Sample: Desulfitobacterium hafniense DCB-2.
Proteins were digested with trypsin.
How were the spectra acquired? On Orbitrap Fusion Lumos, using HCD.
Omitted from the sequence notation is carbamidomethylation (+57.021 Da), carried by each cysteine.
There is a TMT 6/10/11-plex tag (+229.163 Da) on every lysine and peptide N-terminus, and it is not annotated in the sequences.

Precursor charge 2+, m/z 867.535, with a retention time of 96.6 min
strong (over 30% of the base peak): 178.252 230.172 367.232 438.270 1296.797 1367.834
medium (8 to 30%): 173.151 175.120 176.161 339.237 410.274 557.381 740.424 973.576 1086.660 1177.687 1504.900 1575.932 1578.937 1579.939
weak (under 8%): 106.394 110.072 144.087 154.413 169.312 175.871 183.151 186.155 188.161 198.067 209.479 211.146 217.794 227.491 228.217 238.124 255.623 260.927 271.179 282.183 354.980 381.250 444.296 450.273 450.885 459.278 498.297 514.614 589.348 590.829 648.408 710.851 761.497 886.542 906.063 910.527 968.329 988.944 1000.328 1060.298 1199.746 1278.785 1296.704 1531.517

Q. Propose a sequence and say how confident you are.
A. HAPLISSIEIGVIR
Estimated probability: 99%
Could also be: none in contention

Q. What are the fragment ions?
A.
m/z 110.07: imm. H
m/z 175.12: y1
m/z 183.15: int. PL-CO
m/z 211.15: int. PL
m/z 230.17: whole tag
m/z 271.18: y2-NH3
m/z 282.18: int. APL
m/z 339.24: a1
m/z 367.23: b1
m/z 410.27: a2
m/z 438.27: b2
m/z 444.30: y4
m/z 459.28: b7-H2O²⁺
m/z 498.30: int. PLISS
m/z 557.38: y5
m/z 589.35: b9²⁺
m/z 648.41: b4
m/z 761.50: b5
m/z 886.54: y8
m/z 973.58: y9
m/z 1086.66: y10
m/z 1177.69: b9
m/z 1199.75: y11
m/z 1278.79: y12-H2O
m/z 1296.80: y12
m/z 1367.83: y13